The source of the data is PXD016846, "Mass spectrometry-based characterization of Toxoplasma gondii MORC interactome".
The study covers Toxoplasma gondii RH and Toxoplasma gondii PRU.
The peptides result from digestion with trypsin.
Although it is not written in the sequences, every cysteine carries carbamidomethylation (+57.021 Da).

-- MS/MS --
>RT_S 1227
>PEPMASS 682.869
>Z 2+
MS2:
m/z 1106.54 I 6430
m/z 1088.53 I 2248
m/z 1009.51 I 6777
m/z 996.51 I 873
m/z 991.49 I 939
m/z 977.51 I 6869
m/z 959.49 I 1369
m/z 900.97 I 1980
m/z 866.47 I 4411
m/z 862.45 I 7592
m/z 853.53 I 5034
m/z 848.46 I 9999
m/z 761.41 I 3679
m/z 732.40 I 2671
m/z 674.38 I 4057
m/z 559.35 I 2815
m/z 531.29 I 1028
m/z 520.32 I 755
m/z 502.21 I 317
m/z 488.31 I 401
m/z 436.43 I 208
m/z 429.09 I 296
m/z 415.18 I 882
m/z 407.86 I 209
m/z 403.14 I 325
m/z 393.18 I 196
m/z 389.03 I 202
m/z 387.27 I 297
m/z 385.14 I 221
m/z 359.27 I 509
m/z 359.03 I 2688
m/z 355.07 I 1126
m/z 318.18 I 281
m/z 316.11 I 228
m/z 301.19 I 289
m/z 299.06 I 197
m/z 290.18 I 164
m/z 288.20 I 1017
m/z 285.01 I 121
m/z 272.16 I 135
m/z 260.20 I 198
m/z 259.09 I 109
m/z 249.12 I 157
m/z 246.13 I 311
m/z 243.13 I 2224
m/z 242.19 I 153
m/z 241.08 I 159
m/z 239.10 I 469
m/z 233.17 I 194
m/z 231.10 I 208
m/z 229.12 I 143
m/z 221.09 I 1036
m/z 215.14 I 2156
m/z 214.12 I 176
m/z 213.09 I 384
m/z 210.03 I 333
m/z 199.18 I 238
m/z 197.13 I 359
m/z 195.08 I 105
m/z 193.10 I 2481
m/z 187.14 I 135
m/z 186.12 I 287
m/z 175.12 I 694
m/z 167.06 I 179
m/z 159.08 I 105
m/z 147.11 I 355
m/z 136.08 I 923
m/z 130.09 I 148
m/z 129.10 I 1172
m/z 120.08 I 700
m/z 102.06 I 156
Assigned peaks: [(147.11, "y1 +K"), (260.20, "y2 +I"), (359.27, "y3 +V"), (488.31, "y4 +E"), (559.35, "y5 +A"), (674.38, "y6 +N[Deamidated]"), (761.41, "y7 +S"), (862.45, "y8 +T"), (1009.51, "y9 +F"), (243.13, "b2 +EL"), (129.10, "y1-H2O"), (130.09, "y1-NH3"), (242.19, "y2-H2O"), (991.49, "y9-H2O"), (1088.53, "b10-NH3"), (102.06, "a1"), (215.14, "a2"), (403.14, "internal-SN[Deamidated]AE"), (415.18, "internal-N[Deamidated]AEV"), (120.08, "F immonium")]
Hits:
  ELIFTSN[Deamidated]AEVIK	99%
Mods: deamidation on N7; Monoisotopic mass: 1363.7235 Da; Share of listed intensity explained: 39%; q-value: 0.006; Protein: Myosin-A (O00934); Location: 520-531; Taxon: Toxoplasma gondii